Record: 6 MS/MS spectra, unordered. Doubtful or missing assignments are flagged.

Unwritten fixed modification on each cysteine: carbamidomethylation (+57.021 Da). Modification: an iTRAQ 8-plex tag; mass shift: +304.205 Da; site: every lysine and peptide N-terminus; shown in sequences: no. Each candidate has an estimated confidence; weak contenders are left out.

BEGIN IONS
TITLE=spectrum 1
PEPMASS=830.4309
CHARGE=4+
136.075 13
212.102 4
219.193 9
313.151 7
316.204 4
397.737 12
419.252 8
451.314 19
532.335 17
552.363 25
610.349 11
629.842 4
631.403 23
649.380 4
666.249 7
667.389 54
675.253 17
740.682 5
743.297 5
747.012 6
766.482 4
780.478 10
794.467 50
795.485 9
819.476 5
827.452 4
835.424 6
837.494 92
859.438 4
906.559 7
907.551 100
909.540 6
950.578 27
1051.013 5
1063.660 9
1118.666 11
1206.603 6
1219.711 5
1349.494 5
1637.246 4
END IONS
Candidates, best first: {"NIVYLPNTGGGN[Deamidated]GSSGGGSNM[Oxidation]LLGIDTK": "70%", "NIVYLPNTGGGNGSSGGGSN[Deamidated]M[Oxidation]LLGIDTK": "10%", "NIVYLPNTGGGNGSSGGGSNM[Oxidation]LLGIDTK as its M+1 isotope": "10%"}
Fragment matches for the leading candidate:
* 136.075 = imm. Y
* 212.102 = int(PN)
* 313.151 = int(PNT)
* 419.252 = b1
* 451.314 = y1
* 532.335 = b2
* 552.363 = y2
* 631.403 = b3
* 649.380 = y3-H2O
* 667.389 = y3
* 780.478 = y4
* 794.467 = b4
* 819.476 = y5-H2O
* 835.424 = y14^2
* 837.494 = y5
* 907.551 = b5
* 950.578 = y6
* 1063.660 = y7
* 1219.711 = b8

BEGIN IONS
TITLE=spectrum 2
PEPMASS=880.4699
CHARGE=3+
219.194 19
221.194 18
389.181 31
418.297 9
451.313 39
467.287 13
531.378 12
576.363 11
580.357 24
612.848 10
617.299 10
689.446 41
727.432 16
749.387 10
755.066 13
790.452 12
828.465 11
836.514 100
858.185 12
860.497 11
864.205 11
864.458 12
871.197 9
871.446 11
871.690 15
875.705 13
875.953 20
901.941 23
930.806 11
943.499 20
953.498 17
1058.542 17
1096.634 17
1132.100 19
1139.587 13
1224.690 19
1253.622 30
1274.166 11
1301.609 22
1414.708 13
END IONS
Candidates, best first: {"ATVLFPYQLDQDDTFEK as its M+1 isotope": "99%"}
Fragment matches:
* 389.181 = int(PYQ)
* 451.313 = y1
* 576.363 = b3
* 580.357 = y2
* 689.446 = b4
* 727.432 = y3
* 828.465 = y4
* 836.514 = b5
* 901.941 = y12^2
* 943.499 = y5
* 1058.542 = y6
* 1096.634 = b7
* 1224.690 = b8
* 1301.609 = y8
* 1414.708 = y9

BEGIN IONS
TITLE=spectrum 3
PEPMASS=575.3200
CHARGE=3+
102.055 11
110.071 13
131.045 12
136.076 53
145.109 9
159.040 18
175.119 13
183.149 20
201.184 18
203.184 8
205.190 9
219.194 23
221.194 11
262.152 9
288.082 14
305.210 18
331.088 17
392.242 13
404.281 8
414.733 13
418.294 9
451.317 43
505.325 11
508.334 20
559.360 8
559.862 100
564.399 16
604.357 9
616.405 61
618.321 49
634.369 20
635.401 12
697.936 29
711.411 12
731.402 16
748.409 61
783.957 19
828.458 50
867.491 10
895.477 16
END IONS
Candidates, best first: {"SLENFPIGGIESR as its M+1 isotope": "99%"}
Fragment matches:
* 102.055 = imm. E
* 175.119 = y1
* 262.152 = y2
* 305.210 = intact tag
* 392.242 = b1
* 414.733 = y8^2
* 505.325 = b2
* 618.321 = y6
* 634.369 = b3
* 731.402 = y7
* 748.409 = b4
* 828.458 = y8
* 895.477 = b5

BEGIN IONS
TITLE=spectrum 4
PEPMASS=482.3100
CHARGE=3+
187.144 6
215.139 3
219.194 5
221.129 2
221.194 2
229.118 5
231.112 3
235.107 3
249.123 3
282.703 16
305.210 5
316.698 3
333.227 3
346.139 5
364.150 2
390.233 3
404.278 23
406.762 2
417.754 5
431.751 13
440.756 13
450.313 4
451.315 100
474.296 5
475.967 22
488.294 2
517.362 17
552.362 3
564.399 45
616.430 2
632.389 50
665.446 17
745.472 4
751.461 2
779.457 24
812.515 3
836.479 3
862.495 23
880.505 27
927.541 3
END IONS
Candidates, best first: {"VIDFTIK as its M+1 isotope": "99%"}
Fragment matches:
* 187.144 = int(TI-CO)
* 215.139 = int(TI)
* 221.129 = int(FT-CO)
* 229.118 = int(ID)
* 231.112 = int(FT-H2O)
* 249.123 = int(FT)
* 282.703 = y2^2
* 305.210 = intact tag
* 333.227 = y3^2
* 346.139 = int(DFT-H2O)
* 364.150 = int(DFT)
* 404.278 = b1
* 406.762 = y4^2
* 451.315 = y1
* 475.967 = prec-H2O^3
* 517.362 = b2
* 564.399 = y2
* 632.389 = b3
* 665.446 = y3
* 751.461 = a4
* 779.457 = b4
* 812.515 = y4
* 862.495 = b5-H2O
* 880.505 = b5
* 927.541 = y5

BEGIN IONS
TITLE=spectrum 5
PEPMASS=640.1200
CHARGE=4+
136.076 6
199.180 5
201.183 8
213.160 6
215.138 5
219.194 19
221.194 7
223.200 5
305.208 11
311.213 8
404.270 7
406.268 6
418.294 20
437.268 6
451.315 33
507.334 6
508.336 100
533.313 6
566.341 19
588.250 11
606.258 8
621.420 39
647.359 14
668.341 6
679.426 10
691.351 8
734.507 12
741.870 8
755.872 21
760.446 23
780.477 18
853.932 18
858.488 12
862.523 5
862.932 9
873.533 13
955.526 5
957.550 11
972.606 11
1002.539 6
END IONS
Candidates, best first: {"LDNLIVLYDANEVTLDK as its M+1 isotope": "90%", "LDNLIVLYDAN[Deamidated]EVTLDK": "5%"}
Fragment matches for the leading candidate:
* 136.076 = imm. Y
* 305.208 = intact tag
* 418.294 = b1
* 451.315 = y1
* 533.313 = b2
* 566.341 = y2
* 647.359 = b3
* 679.426 = y3
* 760.446 = b4
* 780.477 = y4
* 862.523 = y5-NH3
* 873.533 = b5
* 955.526 = y14^2
* 972.606 = b6

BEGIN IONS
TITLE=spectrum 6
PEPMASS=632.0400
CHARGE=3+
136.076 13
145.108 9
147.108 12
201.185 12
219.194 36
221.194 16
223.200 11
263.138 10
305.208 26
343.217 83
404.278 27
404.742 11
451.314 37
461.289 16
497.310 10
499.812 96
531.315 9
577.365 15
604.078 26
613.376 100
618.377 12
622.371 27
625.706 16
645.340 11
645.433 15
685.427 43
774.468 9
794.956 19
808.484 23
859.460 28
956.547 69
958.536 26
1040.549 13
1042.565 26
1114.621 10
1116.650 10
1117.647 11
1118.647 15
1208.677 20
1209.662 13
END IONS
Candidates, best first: {"NLIYIASEPHK as its M+1 isotope": "55%", "something unlisted": "45%"}
Fragment matches:
* 136.076 = imm. Y
* 343.217 = y3^2
* 451.314 = y1
* 625.706 = prec-H2O^3
* 685.427 = y3
* 808.484 = b4
* 1208.677 = b8

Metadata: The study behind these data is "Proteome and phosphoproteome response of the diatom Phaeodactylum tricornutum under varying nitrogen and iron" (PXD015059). Species: Phaeodactylum tricornutum. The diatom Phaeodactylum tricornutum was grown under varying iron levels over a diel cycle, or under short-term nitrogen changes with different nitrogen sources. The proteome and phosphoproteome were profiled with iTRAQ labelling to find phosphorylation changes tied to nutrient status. For digestion, trypsin was used. Spectrometer: LTQ Orbitrap Velos.